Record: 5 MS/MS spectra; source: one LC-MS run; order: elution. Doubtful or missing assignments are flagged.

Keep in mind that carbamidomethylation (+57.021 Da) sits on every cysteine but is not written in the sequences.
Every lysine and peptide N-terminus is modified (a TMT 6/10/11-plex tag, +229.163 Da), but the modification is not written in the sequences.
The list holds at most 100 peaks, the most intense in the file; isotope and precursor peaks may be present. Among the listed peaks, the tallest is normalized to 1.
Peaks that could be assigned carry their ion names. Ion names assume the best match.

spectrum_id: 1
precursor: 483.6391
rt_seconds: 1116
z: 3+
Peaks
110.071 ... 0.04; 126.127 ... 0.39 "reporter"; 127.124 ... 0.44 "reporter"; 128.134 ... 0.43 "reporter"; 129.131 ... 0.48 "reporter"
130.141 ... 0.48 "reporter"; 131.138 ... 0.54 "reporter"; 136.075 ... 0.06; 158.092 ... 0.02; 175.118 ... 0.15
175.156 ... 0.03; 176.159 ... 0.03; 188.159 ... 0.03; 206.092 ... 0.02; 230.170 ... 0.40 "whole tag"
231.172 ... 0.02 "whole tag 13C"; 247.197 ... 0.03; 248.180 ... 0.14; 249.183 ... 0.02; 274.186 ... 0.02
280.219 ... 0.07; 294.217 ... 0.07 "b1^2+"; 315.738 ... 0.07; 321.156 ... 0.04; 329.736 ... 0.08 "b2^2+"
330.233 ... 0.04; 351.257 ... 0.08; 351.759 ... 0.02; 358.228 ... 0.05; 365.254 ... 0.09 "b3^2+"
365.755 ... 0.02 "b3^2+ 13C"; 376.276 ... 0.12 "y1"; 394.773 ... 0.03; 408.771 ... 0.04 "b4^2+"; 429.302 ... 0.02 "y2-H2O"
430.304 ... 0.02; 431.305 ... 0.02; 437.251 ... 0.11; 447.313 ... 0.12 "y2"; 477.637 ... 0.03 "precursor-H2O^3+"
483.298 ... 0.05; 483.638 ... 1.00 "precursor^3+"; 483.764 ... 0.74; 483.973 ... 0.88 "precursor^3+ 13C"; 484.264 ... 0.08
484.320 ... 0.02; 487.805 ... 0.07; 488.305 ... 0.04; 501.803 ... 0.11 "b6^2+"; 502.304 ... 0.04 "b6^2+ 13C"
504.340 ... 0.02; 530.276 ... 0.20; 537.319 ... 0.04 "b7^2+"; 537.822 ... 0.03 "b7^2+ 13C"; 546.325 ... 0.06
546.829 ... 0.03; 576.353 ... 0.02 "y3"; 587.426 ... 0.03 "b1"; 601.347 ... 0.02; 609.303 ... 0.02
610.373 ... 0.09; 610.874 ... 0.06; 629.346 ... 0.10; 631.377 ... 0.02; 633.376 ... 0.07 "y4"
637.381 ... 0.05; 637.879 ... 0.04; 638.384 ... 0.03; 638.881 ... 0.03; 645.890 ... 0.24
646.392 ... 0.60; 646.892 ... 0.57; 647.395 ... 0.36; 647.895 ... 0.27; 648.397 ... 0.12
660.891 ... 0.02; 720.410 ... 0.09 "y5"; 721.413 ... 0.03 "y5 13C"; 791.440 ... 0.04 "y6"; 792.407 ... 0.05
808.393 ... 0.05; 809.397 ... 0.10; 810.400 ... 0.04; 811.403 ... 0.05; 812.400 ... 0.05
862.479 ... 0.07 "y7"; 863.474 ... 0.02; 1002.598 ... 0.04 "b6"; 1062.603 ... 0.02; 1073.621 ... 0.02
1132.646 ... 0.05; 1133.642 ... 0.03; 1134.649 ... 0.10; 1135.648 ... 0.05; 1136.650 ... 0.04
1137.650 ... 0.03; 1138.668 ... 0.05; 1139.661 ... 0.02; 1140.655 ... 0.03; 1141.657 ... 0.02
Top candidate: KAASGEAK
Match probability: 0.90
Mods: only the fixed ones; Molecular formula: C55[13C]12H116N13[15N]3O18; Monoisotopic mass: 1447.8967 Da; Matched intensity: 51%; Order not fixed by the main ion series: none

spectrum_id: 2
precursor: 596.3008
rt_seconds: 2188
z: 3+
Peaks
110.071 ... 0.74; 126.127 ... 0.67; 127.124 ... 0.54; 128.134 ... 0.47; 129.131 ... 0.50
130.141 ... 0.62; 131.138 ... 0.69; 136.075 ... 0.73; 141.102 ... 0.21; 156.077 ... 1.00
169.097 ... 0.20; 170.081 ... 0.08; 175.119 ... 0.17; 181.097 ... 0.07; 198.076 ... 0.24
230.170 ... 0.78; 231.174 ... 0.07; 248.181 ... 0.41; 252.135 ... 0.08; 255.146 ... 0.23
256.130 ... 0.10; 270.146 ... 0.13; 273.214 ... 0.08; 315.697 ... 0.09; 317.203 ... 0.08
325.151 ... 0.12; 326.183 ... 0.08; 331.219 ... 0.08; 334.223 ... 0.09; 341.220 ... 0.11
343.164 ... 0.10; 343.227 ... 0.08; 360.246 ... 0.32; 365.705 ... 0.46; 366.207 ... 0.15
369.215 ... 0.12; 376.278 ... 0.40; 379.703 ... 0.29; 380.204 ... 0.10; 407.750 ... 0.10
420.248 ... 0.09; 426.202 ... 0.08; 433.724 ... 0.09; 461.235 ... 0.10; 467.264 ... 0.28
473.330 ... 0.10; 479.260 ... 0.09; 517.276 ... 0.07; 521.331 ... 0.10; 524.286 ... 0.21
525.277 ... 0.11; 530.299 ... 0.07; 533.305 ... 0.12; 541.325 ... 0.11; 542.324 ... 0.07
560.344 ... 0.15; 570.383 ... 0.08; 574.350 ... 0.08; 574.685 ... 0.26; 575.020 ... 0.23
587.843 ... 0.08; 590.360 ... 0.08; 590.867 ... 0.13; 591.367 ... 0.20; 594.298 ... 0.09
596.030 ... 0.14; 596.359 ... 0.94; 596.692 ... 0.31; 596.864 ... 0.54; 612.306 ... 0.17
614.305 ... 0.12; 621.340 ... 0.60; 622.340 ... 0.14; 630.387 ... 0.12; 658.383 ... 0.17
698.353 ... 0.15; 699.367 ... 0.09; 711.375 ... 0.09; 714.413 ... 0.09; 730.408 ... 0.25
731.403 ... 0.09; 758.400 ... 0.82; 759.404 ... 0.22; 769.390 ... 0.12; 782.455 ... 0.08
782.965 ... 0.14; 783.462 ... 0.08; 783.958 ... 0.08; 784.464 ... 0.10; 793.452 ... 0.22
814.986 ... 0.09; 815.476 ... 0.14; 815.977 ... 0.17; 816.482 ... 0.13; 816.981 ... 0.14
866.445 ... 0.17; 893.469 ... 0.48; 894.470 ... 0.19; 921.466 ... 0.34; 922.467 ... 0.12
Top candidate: unidentified

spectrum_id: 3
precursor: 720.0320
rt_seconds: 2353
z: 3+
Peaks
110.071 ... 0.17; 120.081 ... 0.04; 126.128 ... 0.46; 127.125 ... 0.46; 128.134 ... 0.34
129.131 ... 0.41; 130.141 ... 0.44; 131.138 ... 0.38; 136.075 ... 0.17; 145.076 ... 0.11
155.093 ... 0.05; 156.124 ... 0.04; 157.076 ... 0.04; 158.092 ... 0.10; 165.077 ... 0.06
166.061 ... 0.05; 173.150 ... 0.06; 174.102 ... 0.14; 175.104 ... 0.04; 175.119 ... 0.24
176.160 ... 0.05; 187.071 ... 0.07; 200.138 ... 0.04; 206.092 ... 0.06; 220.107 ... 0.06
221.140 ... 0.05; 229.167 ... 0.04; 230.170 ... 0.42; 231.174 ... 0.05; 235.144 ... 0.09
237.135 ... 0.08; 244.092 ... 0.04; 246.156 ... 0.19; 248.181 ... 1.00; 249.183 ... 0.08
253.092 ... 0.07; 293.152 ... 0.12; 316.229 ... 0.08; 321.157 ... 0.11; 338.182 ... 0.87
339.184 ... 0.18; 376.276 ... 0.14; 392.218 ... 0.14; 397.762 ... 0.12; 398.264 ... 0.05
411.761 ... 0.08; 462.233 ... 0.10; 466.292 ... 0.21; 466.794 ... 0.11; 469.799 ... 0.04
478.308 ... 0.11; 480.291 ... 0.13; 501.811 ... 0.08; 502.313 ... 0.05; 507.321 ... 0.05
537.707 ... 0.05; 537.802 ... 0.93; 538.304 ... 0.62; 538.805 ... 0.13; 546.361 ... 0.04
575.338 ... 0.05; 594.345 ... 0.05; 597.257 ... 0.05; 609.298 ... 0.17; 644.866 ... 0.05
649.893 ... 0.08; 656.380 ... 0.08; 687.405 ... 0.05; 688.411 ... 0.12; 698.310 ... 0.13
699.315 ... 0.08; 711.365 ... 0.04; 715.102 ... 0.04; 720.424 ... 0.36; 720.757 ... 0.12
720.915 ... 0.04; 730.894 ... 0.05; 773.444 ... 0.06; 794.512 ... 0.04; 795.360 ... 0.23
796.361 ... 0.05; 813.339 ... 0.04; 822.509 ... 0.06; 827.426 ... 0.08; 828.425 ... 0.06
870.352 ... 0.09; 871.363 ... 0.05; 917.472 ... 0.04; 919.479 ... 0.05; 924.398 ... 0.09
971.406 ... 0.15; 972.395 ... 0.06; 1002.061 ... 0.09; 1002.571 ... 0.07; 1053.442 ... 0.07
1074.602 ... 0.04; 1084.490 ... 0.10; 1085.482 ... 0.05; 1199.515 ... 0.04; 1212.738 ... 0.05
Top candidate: no confident match

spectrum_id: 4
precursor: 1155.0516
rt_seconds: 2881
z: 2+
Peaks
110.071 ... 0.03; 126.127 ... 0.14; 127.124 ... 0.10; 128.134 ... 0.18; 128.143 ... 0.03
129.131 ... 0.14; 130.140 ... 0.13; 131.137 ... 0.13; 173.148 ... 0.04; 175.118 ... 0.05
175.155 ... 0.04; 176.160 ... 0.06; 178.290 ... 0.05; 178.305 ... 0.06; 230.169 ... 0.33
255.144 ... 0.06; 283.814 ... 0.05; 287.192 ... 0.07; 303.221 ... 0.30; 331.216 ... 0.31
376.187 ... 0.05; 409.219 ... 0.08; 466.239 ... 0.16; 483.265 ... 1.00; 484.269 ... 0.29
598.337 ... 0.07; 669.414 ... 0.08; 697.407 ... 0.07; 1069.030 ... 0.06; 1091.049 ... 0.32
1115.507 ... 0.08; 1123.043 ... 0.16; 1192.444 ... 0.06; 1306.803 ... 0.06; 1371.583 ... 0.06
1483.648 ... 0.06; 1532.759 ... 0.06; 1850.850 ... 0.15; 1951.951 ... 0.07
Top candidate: no confident match

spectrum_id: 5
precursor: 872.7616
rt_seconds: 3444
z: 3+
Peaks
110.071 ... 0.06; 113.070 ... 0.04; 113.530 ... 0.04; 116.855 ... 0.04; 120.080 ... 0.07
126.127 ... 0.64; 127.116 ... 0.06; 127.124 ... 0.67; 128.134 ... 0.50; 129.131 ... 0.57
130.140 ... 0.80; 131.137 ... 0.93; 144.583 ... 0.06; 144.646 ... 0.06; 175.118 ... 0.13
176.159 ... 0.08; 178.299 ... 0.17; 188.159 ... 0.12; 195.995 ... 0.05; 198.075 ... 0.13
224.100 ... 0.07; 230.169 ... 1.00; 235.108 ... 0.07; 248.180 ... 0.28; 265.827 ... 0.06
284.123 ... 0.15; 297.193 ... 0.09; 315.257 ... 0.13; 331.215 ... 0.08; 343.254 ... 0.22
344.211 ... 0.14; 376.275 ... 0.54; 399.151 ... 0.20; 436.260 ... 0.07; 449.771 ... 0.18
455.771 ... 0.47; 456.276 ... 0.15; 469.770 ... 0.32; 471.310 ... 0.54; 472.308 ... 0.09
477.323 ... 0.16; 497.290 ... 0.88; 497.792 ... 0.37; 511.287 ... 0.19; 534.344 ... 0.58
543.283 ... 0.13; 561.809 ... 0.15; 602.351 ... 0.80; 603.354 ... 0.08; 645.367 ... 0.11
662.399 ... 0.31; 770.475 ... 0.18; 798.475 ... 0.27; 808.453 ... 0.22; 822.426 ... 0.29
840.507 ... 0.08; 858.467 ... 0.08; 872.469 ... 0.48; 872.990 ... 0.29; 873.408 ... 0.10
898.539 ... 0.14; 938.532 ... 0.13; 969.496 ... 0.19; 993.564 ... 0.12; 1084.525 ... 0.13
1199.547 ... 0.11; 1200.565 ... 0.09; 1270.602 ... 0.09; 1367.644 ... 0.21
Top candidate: none found

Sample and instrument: Organisms in this study: Homo sapiens and Mus musculus. The sample: method: TMT isobaric labelling, high pH reversed-phase fractionation, nanoLC-MS/MS DDA; fraction: fraction 3. The peptides come from proteins digested with trypsin. Fragmentation method: HCD.